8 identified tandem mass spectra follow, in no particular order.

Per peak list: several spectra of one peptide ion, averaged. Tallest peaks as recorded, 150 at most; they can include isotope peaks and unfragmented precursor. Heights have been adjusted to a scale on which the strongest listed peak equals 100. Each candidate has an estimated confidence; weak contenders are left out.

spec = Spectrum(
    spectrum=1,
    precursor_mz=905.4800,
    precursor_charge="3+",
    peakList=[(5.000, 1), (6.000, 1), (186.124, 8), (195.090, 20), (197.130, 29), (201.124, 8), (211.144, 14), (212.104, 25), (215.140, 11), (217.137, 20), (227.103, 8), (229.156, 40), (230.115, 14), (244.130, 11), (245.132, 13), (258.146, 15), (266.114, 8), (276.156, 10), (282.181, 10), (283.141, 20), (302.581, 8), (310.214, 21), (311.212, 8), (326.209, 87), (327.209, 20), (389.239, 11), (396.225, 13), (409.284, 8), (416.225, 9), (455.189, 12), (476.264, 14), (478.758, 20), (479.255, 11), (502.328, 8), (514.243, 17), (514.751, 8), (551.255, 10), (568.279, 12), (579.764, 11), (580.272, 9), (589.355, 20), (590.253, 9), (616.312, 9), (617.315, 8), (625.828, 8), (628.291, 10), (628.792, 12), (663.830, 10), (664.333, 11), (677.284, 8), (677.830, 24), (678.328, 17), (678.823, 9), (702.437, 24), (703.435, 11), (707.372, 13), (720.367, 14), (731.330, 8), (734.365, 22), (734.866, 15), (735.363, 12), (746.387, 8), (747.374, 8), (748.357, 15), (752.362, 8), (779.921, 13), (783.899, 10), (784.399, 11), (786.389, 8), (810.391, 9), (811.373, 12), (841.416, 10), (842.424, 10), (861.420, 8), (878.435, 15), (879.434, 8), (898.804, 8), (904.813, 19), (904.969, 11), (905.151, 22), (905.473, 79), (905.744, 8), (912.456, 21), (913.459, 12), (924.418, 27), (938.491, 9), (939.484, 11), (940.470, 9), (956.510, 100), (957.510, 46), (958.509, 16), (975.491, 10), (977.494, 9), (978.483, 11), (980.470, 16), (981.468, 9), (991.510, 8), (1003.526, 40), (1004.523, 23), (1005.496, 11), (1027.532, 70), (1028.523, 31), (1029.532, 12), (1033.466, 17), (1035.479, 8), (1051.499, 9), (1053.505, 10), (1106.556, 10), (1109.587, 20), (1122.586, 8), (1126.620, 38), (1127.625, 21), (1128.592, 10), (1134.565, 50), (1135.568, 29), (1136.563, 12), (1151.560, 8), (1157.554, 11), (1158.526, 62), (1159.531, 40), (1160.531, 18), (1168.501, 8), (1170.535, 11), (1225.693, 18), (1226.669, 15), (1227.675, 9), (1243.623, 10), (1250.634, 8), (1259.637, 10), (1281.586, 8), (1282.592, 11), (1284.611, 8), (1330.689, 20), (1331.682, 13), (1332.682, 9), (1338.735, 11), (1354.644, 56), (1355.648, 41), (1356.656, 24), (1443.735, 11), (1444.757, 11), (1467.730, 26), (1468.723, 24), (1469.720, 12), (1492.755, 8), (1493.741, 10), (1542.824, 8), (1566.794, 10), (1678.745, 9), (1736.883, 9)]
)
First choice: HGPLALIDAD(+45.99)MPVIVVAPNNELLEK (very likely)
Formula: C121H200N30O36S2; Protein match: Glutamine--fructose-6-phosphate aminotransferase [isomerizing] (glmS, P17169)
Ions assigned:
y2 +EK: 276.16
y3 +L: 389.24
y4 +L: 502.33
y8: 956.51
y8++: 478.76
y9 +A: 1027.53
y10 +V: 1126.62
y11 +V: 1225.69
y12 +I: 1338.74
b2 +HG: 195.09
b5 +PLA: 476.26
b6 +L: 589.36
b7 +I: 702.44
y2-H2O: 258.15
y3-H2O++: 186.12
y7-H2O: 841.42
y7-NH3: 842.42
y8-H2O: 938.49
y8-NH3: 939.48
y10-NH3: 1109.59
y17-H2O++: 940.47
b12-H2O: 1259.64
prec+++: 905.47
int PLA: 282.18
int APN: 283.14
int PVI: 310.21
int PVIV: 409.28
int PNNE: 455.19
int PNNEL: 568.28
int PVI M+1: 311.21
y8++ M+1: 479.26
b7 M+1: 703.44
y8 M+1: 957.51
y8 M+2: 958.51
y9 M+1: 1028.52
y9 M+2: 1029.53
y10 M+1: 1127.63

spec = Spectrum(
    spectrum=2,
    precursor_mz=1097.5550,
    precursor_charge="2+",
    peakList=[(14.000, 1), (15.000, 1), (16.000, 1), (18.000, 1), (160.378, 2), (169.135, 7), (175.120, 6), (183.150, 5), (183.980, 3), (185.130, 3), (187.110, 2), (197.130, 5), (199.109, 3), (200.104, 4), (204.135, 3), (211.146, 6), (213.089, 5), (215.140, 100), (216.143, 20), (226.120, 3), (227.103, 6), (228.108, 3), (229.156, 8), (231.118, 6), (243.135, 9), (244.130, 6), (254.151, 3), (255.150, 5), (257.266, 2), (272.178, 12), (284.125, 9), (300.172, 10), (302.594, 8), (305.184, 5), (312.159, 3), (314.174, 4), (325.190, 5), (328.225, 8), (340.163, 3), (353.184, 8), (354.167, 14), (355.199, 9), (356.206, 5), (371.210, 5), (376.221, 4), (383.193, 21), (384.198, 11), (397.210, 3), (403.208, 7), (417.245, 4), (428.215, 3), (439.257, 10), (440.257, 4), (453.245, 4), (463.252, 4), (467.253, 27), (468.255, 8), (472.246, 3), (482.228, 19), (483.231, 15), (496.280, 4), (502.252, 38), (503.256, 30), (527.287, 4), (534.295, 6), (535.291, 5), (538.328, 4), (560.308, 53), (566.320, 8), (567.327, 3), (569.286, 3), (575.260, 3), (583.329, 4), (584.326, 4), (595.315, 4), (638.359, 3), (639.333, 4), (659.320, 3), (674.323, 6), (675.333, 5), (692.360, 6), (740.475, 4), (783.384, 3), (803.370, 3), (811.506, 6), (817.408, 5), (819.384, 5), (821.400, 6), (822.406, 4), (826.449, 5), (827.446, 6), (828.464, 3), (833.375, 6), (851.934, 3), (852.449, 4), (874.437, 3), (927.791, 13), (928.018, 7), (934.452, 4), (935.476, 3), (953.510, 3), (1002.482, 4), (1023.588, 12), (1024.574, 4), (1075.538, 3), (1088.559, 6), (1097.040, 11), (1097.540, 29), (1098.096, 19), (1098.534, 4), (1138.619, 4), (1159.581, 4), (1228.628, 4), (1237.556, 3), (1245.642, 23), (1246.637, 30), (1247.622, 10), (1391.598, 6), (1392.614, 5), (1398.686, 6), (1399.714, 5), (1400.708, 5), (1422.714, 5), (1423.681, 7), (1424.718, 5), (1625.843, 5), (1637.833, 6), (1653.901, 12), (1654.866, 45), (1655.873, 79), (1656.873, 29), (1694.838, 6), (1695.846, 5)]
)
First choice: WLAQG(+15.99)TIYPDVIESAASATGK (very likely)
Formula: C98H152N24O33; Protein match: GMP synthase [glutamine-hydrolyzing] (guaA, P04079)
Ions assigned:
y2 +GK: 204.14
y3 +T: 305.18
y4 +A: 376.22
y5 +S: 463.25
y6 +A: 534.30
y8 +SA: 692.36
y9 +E: 821.40
y13: 1245.64
b2 +WL: 300.17
b3 +A: 371.21
y2-NH3: 187.11
a2: 272.18
prec-H2O++: 1088.56
y9 M+1: 822.41
y13 M+1: 1246.64
y13 M+2: 1247.62

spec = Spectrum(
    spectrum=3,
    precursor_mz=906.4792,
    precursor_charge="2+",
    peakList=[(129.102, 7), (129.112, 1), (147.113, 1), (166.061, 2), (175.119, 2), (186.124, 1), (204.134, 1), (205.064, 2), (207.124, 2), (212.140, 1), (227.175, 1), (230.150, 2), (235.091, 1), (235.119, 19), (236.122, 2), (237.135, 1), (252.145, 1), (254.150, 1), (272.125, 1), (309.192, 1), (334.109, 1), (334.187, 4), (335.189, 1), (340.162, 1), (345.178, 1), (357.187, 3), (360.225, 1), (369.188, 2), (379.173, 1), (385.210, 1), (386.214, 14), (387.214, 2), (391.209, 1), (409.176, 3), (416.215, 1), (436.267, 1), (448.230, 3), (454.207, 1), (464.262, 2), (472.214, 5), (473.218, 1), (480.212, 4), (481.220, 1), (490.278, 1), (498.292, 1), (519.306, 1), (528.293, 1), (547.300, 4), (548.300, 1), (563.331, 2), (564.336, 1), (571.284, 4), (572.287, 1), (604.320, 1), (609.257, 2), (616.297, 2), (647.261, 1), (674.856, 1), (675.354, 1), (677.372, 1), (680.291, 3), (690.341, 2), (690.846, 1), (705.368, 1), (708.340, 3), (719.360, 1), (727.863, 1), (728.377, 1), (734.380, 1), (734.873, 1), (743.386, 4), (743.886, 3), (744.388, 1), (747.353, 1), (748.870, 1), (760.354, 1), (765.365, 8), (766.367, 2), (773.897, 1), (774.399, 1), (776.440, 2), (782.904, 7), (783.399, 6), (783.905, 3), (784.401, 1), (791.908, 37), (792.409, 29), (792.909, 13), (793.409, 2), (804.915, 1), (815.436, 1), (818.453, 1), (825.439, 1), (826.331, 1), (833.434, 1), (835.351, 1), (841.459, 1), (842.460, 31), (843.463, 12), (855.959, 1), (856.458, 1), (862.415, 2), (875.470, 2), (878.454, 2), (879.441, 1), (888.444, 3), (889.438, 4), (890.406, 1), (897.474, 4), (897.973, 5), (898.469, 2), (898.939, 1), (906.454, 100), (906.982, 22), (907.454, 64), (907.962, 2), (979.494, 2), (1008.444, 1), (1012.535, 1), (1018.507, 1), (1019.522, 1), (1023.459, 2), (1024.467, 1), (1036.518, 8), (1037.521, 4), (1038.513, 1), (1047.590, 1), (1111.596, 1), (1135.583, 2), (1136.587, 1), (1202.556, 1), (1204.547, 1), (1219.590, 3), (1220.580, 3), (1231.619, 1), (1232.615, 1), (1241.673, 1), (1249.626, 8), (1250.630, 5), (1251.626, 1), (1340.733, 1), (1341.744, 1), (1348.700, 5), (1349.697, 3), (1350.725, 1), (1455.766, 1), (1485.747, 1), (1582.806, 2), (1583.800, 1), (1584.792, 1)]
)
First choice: TKPHVNVGTIGHVDH(+15.99)GK (near certain)
Formula: C78H126N26O24
Ions assigned:
y1 +K: 147.11
y2 +G: 204.13
y3 +H(+15.99): 357.19
y4 +D: 472.21
y5 +V: 571.28
y6 +H: 708.34
y7 +G: 765.37
y8 +I: 878.45
y9 +T: 979.49
y10 +G: 1036.52
y11 +V: 1135.58
y12 +N: 1249.63
y13 +V: 1348.70
y13++: 674.86
y14 +H: 1485.75
y14++: 743.39
y15 +P: 1582.81
y15++: 791.91
y16++ +K: 855.96
b2 +TK: 230.15
b4 +PH: 464.26
b5 +V: 563.33
b6 +N: 677.37
b7 +V: 776.44
b10 +GTI: 1047.59
b12 +GH: 1241.67
b13 +V: 1340.73
b14 +D: 1455.77
b15++ +H(+15.99): 804.92
y1-H2O: 129.10
y2-H2O: 186.12
y3-NH3: 340.16
y4-H2O: 454.21
y7-H2O: 747.35
y10-H2O: 1018.51
y12-H2O: 1231.62
y12-NH3: 1232.62
y14-H2O++: 734.38
y14-NH3++: 734.87
y15-H2O++: 782.90
b2-H2O: 212.14
b3-H2O: 309.19
a4: 436.27
prec-H2O++: 897.47
prec-NH3++: 897.97
int PH-CO: 207.12
int PH: 235.12
int HV: 237.14
int PHV: 334.19
int GHVD: 409.18
int PHVN: 448.23
int PHVNV: 547.30
int PHVNVG: 604.32
int PH M+1: 236.12
int PHV M+1: 335.19
y4 M+1: 473.22
int PHVNV M+1: 548.30
b5 M+1: 564.34
y5 M+1: 572.29
y13++ M+1: 675.35
y14++ M+1: 743.89
y14++ M+2: 744.39
y7 M+1: 766.37
y15-H2O++ M+1: 783.40
y15-H2O++ M+2: 783.91
y15-H2O++ M+3: 784.40
y15++ M+1: 792.41
y15++ M+2: 792.91
y15++ M+3: 793.41
y16++ M+1: 856.46
prec-NH3++ M+1: 898.47
y10-H2O M+1: 1019.52
y10 M+1: 1037.52
y10 M+2: 1038.51
y11 M+1: 1136.59
y12 M+1: 1250.63
y12 M+2: 1251.63
b13 M+1: 1341.74
y13 M+1: 1349.70
y15 M+1: 1583.80
y15 M+2: 1584.79

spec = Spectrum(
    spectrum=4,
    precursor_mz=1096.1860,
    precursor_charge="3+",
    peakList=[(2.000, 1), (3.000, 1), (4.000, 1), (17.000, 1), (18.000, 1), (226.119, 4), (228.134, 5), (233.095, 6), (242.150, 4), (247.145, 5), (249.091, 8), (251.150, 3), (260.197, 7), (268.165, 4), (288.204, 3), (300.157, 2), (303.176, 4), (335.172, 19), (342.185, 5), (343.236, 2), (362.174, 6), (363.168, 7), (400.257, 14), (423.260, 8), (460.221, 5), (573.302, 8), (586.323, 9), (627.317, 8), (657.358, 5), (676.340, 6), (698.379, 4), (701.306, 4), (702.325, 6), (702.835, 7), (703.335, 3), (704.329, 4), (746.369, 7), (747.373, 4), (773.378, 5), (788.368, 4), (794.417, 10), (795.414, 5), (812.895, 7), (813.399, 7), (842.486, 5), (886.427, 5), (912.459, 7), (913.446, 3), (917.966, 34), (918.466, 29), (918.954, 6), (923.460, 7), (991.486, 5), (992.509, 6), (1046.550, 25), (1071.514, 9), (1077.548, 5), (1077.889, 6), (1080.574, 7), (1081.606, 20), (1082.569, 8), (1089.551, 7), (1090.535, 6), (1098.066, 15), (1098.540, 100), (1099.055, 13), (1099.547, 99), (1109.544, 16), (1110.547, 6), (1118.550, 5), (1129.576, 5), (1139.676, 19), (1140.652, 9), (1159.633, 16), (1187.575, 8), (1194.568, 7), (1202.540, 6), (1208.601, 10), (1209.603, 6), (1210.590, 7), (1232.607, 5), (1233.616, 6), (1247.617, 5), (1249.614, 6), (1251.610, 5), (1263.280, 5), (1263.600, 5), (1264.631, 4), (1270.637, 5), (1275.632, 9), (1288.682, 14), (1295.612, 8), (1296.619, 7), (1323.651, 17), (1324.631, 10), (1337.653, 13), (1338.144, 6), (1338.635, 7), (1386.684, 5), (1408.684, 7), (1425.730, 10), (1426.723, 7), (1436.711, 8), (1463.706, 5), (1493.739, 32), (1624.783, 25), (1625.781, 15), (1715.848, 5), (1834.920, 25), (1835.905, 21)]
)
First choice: DSP(+15.99)LM(+15.99)GEAISGASGFPIMGLDVWEHAYYLK (very likely)
Formula: C149H220N34O46S2; Protein match: Superoxide dismutase [Mn] (sodA, P00448)
Ions assigned:
y2 +LK: 260.20
y3 +Y: 423.26
y4 +Y: 586.32
y5 +A: 657.36
y6 +H: 794.42
y7 +E: 923.46
y8 +W: 1109.54
y9 +V: 1208.60
y10 +D: 1323.65
y11 +L: 1436.71
y12 +G: 1493.74
y13 +M: 1624.78
y13++: 812.90
y15 +PI: 1834.92
y15++: 917.97
y16++ +F: 991.49
y20-H2O++: 1118.55
int PIM: 342.19
int ASGF: 363.17
int PIMGLD: 627.32
y6 M+1: 795.41
y13++ M+1: 813.40
y15++ M+1: 918.47
y15++ M+2: 918.95
y8 M+1: 1110.55
y9 M+1: 1209.60
y9 M+2: 1210.59
y13 M+1: 1625.78
y15 M+1: 1835.91

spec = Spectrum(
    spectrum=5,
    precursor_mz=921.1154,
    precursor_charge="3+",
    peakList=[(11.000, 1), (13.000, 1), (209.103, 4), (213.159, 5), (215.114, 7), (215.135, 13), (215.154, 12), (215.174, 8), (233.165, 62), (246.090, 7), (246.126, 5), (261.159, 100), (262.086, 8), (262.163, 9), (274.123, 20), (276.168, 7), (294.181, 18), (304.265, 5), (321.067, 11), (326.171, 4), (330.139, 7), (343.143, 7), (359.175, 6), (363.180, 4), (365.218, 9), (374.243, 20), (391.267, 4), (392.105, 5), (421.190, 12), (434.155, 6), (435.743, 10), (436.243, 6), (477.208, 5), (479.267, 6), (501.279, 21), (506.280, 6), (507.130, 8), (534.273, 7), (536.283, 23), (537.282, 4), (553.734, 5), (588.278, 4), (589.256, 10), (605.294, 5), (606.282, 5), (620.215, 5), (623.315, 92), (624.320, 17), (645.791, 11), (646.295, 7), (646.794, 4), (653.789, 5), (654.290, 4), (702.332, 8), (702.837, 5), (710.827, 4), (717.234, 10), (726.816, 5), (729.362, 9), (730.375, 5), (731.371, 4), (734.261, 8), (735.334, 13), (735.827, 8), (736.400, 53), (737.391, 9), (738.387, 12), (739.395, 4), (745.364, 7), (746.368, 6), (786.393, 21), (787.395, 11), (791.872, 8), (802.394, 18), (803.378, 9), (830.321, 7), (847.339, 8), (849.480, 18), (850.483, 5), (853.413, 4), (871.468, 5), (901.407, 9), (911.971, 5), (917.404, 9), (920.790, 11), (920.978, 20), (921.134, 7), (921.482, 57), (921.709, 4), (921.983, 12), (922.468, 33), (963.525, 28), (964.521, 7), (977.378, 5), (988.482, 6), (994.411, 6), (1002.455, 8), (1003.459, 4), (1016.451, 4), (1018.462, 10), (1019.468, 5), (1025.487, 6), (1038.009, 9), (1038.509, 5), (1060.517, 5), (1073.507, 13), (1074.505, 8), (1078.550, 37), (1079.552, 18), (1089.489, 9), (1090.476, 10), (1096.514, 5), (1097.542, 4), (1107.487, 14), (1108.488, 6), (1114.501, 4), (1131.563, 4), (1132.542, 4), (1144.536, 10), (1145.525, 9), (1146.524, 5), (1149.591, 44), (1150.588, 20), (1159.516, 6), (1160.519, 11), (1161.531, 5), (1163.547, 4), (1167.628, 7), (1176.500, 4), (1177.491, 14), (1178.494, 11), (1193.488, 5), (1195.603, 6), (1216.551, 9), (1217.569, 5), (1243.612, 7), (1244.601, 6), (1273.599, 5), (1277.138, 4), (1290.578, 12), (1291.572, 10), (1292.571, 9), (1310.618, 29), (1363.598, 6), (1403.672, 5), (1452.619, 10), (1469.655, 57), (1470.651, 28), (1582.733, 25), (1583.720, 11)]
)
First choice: NMIT(+15.99)GAAQMDGAILV(+15.99)VAATDGPMPQTR (near certain)
Formula: C114H193N33O40S3
Ions assigned:
y2 +TR: 276.17
y4 +PQ: 501.28
y6 +PM: 729.36
y7 +G: 786.39
y8 +D: 901.41
y9 +T: 1002.46
y10 +A: 1073.51
y11 +A: 1144.54
y12 +V: 1243.61
y14++ +LV(+15.99): 736.40
b2 +NM: 246.09
b3 +I: 359.18
b8: 803.38
b12: 1177.49
b13 +I: 1290.58
b14 +L: 1403.67
b9-NH3: 917.40
b12-H2O: 1159.52
y6 M+1: 730.38
y6 M+2: 731.37
y7 M+1: 787.40
y9 M+1: 1003.46
y10 M+1: 1074.51
y11 M+1: 1145.53
y11 M+2: 1146.52
b12 M+1: 1178.49
y12 M+1: 1244.60
b13 M+1: 1291.57
b13 M+2: 1292.57

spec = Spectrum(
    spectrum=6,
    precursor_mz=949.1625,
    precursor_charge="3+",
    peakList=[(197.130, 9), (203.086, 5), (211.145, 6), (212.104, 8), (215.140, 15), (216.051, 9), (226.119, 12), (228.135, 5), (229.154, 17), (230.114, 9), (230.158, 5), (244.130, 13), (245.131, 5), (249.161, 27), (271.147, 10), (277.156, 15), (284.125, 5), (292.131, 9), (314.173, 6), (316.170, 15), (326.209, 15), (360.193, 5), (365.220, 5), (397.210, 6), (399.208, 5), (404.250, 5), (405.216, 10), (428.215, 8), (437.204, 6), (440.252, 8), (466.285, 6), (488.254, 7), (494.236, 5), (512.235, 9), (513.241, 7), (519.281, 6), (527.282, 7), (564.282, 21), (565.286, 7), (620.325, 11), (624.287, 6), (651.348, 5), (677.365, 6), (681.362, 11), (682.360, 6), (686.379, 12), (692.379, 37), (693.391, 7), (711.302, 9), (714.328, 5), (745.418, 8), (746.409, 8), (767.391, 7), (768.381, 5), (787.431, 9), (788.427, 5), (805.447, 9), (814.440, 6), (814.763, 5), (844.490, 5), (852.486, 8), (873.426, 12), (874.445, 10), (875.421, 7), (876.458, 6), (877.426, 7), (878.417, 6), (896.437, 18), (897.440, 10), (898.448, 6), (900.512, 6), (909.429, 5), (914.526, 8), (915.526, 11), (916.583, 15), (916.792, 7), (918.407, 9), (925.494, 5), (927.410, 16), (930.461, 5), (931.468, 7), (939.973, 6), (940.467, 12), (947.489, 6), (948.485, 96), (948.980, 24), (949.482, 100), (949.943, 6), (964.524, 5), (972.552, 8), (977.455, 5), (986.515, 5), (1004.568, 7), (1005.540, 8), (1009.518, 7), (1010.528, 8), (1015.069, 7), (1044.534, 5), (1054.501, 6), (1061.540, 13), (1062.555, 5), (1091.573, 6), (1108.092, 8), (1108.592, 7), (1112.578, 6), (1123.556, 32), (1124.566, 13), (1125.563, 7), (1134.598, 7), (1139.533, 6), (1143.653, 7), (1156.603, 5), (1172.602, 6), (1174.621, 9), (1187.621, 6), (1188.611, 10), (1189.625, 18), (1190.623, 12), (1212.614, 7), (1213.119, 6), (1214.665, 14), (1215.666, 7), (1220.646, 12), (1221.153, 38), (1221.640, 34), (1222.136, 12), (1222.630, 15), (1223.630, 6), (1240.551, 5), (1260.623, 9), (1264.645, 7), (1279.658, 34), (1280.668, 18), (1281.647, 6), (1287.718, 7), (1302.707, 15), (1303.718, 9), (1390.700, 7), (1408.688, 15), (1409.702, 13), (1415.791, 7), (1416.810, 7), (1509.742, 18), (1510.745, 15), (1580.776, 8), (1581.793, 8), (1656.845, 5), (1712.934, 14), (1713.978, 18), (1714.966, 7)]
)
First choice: LYQPQ(+0.98)DATTNPSLILNAAQIPEYRK (very likely); LYQ(+0.98)PQDATTNPSLILNAAQIPEYRK (long shot)
Too few site-determining ions to place the modification firmly.
Formula: C127H201N33O41; Protein match: Transaldolase B (talB, P0A870)
Ions assigned, taking the likeliest candidate:
y3 +YRK: 466.29
y5 +PE: 692.38
y6 +I: 805.45
y8 +AQ: 1004.57
y10 +NA: 1189.63
y11 +L: 1302.71
y12 +I: 1415.79
y15 +PSL: 1712.93
y17++ +TN: 964.52
y18++ +T: 1015.07
y20++ +DA: 1108.09
y21++ +Q(+0.98): 1172.60
y22++ +P: 1221.15
y22+++: 814.44
b2 +LY: 277.16
b3 +Q: 405.22
b8: 918.41
b15: 1656.85
y6-H2O: 787.43
y7-H2O: 915.53
y8-H2O: 986.52
y22-NH3++: 1212.61
a2: 249.16
y5 M+1: 693.39
y6-H2O M+1: 788.43
y22+++ M+1: 814.76
y20++ M+1: 1108.59
y10 M+1: 1190.62
y22-NH3++ M+1: 1213.12
y22++ M+1: 1221.64
y22++ M+2: 1222.14
y22++ M+3: 1222.63
y11 M+1: 1303.72
y12 M+1: 1416.81

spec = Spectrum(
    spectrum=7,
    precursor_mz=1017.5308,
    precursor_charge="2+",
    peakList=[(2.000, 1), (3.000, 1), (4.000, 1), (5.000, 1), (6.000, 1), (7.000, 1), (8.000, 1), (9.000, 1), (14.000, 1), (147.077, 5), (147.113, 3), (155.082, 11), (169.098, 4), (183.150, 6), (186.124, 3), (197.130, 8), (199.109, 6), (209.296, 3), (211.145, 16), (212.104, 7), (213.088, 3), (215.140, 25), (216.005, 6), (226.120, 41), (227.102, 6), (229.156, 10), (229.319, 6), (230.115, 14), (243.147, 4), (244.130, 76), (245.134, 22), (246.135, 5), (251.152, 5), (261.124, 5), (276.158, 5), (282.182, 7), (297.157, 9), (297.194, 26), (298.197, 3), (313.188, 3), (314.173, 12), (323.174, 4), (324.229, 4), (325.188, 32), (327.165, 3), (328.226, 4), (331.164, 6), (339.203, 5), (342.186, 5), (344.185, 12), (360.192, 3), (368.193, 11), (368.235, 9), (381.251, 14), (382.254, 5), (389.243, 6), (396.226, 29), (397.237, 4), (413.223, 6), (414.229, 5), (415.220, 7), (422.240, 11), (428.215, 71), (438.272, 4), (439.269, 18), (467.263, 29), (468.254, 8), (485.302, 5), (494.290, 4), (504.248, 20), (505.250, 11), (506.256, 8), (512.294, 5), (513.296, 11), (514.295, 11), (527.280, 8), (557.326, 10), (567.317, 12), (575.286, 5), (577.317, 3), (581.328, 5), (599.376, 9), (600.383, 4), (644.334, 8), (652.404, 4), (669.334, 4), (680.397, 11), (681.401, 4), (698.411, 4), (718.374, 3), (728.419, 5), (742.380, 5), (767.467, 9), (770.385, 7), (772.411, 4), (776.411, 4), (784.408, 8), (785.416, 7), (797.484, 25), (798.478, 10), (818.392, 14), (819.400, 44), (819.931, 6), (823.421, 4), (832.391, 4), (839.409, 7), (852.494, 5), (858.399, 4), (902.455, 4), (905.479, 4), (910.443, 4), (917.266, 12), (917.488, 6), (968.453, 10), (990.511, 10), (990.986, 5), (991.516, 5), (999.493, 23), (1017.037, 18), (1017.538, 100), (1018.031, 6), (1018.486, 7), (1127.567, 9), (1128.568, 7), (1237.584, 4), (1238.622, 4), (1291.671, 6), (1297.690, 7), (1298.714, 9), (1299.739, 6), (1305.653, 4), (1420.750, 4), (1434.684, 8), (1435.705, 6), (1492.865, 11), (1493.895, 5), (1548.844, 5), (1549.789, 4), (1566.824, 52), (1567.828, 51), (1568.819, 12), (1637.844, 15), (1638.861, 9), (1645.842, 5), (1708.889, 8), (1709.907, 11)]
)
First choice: PGAVAAPTAGLHF(+0.98)DEPLLEK (near certain)
Formula: C93H144N22O29; Protein match: S-adenosylmethionine:tRNA ribosyltransferase-isomerase (queA, P0A7F9)
Ions assigned:
y1 +K: 147.11
y2 +E: 276.16
y3 +L: 389.24
y5 +PL: 599.38
y6 +E: 728.42
y14++: 784.41
y15++ +A: 819.93
y16 +A: 1709.91
b2 +PG: 155.08
b3 +A: 226.12
b4 +V: 325.19
b5 +A: 396.23
b6 +A: 467.26
b15: 1435.71
b17 +PL: 1645.84
b17++: 823.42
y4-NH3: 485.30
y14-H2O: 1549.79
a4: 297.19
a5: 368.24
a6: 439.27
prec++: 1017.54
int TAG-H2O: 212.10
int TAG: 230.12
int AVAA: 313.19
int PLL: 324.23
int PTAG: 327.17
int VAAP: 339.20
int PTAGLH: 577.32
a4 M+1: 298.20
y5 M+1: 600.38
prec++ M+1: 1018.03

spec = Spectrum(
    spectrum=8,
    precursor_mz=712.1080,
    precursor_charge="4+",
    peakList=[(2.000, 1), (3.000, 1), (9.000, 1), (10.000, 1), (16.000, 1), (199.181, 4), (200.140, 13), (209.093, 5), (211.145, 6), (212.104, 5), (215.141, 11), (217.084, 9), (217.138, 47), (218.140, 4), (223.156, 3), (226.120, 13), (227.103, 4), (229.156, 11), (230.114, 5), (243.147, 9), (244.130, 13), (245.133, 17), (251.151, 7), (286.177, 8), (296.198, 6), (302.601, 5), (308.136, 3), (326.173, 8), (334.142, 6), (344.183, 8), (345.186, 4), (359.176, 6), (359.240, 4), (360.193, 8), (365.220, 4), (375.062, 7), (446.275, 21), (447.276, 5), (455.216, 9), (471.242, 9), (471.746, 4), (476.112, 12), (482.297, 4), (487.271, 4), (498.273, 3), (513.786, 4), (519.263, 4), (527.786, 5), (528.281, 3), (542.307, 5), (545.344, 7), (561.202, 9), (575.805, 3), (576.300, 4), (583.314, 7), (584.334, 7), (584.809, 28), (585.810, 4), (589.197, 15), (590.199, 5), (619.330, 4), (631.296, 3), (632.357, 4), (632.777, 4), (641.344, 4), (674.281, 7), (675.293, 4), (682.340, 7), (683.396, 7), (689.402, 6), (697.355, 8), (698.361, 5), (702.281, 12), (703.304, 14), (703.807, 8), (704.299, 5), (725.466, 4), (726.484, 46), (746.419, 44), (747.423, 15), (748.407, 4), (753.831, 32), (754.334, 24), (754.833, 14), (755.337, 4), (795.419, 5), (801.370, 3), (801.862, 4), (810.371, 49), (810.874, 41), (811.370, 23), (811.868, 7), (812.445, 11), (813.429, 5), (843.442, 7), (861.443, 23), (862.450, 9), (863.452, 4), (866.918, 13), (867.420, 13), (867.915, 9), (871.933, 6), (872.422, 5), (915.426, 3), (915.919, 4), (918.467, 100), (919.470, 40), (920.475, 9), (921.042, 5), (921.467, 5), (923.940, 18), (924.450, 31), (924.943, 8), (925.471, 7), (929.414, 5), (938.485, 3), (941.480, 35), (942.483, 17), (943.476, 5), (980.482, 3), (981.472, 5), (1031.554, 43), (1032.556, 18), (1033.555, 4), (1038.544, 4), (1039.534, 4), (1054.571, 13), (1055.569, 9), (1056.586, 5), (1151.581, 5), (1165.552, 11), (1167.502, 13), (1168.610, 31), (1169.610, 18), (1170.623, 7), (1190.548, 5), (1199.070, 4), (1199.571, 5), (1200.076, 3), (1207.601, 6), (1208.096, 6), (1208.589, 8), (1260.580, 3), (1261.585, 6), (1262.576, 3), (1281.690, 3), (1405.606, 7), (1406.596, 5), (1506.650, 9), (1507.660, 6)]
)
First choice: MLNKPVEELNIITC(+79.97)HLGNGGSVSAIR (near certain)
Formula: C118H202N35O40PS2; Protein match: Acetate kinase (ackA, P0A6A3)
Ions assigned:
y3 +AIR: 359.24
y4 +S: 446.28
y5 +V: 545.34
y7 +GS: 689.40
y8 +G: 746.42
b2 +ML: 245.13
b3 +N: 359.18
b4 +K: 487.27
b5 +P: 584.33
b6 +V: 683.40
b7 +E: 812.45
b8 +E: 941.48
b8++: 471.24
b9 +L: 1054.57
b9++: 527.79
b10 +N: 1168.61
b10++: 584.81
b11 +I: 1281.69
b11++: 641.34
b13++ +IT: 748.41
y9-NH3: 843.44
b7-NH3: 795.42
b8-NH3: 924.45
b9-NH3++: 519.26
b10-NH3: 1151.58
b10-H2O++: 575.81
b10-NH3++: 576.30
a2: 217.14
int GSV-H2O: 226.12
int GSV: 244.13
int PVE: 326.17
int PVEE: 455.22
int PVEELN: 682.34
a2 M+1: 218.14
y4 M+1: 447.28
b8++ M+1: 471.75
b9++ M+1: 528.28
y8 M+1: 747.42
b8 M+1: 942.48
b8 M+2: 943.48
b9 M+1: 1055.57
b9 M+2: 1056.59
b10 M+1: 1169.61
b10 M+2: 1170.62

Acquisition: Organism: Escherichia coli. These are HCD spectra.